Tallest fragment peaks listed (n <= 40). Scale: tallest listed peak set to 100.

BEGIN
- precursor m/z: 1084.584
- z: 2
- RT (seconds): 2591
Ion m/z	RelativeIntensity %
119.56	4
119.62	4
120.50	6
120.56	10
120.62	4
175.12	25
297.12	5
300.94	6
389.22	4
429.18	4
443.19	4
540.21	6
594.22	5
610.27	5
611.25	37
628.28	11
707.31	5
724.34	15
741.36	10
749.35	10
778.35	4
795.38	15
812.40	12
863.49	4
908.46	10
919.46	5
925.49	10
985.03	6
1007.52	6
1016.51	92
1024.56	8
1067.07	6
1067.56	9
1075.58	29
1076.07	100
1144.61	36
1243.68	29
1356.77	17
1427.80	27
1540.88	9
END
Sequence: QANENAIAIVKPGISGSEVDR (confidence 99%)
PTMs: none | Formula: C91H154N28O33 | Intensity explained: 90% | Bonds covered: 12 of 20 | Observed mass: 2167.153 Da
Marked peaks: 1076.07: prec-NH3^2+ | 1016.51: y10 | 611.25: b6-NH3 | 1144.61: y11 | 1075.58: prec-H2O^2+ | 1243.68: y12 | 1427.80: y14 | 175.12: y1 | 1356.77: y13 | 724.34: b7-NH3 | 795.38: b8-NH3 | 812.40: b8 | 628.28: b6 | 925.49: b9 | 741.36: b7 | 908.46: b9-NH3 | 749.35: y7 | 1540.88: y15 | 1024.56: b10 | 540.21: b5-NH3 | 985.03: y19^2+ | 1007.52: b10-NH3 | 610.27: b6-H2O | 919.46: y9 | 297.12: b3-NH3 | 429.18: int ANEN | 443.19: b4 | 863.49: y17^2+ | 389.22: y3

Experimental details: Experimental condition: material: bacterial cells; medium: meat simulation medium; time: exponential growth phase. The protein sample was treated with trypsin for digestion. Precursors were fragmented using HCD; instrument: Q Exactive HF-X.